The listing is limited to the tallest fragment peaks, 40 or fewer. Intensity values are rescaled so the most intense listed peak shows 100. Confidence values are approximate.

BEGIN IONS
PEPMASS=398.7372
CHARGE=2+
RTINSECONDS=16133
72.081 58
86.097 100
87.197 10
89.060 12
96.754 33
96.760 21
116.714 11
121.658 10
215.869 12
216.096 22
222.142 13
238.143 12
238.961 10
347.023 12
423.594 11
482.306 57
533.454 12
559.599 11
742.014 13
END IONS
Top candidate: NTVPIPR
Assignment confidence: likely
Other contenders: none in contention
Peak identities:
immonium L/I	86.10
immonium V	72.08
y4	482.31
b2	216.10

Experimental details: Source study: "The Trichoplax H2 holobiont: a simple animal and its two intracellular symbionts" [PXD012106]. Sample from Trichoplax sp. H2. The sample: material: whole animals. Digestion: trypsin. Precursors were fragmented using HCD; instrument: Q Exactive.